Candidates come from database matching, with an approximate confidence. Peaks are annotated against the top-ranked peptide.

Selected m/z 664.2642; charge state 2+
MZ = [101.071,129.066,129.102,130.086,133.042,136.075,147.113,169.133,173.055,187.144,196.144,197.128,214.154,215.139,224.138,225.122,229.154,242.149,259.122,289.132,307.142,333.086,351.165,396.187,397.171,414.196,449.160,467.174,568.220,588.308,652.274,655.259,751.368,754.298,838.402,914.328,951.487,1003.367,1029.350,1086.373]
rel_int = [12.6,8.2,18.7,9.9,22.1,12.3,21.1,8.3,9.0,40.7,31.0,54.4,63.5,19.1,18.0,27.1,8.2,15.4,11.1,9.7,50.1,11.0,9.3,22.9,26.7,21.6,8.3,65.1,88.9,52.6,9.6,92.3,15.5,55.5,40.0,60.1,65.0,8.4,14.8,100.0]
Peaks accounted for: 147.11 y1; 307.14 y2; 467.17 y3; 568.22 y4; 754.30 y5; 914.33 y6; 1029.35 y7; 1086.37 y8; 242.15 b2; 414.20 b4; 129.10 y1-H2O; 130.09 y1-NH3; 289.13 y2-H2O; 449.16 y3-H2O; 224.14 b2-H2O; 225.12 b2-NH3; 396.19 b4-H2O; 397.17 b4-NH3; 1003.37 b8-H2O; 101.07 a1; 214.15 a2; 655.26 prec-H2O++; 173.06 int(GD); 333.09 int(GDC(+57.02)); 133.04 imm(C(cam))
Candidates:
1. QLGDC(+57.02)WTC(+57.02)C(+57.02)K: confident, 99%
Mods: carbamidomethylation on C5, carbamidomethylation on C8 and carbamidomethylation on C9
Formula: C53H82N16O18S3
Monoisotopic mass: 1326.5155 Da

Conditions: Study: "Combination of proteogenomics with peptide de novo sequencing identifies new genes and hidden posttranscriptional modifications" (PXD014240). Taxonomy: Sordaria macrospora. Conditions of this sample: strain: R19027 (wild type); genotype: wild type; genome: PRJNA391581; material: mycelium; time: 7 days; medium: BMM liquid medium; method: trypsin digestion, pH 8. Proteolysis: trypsin.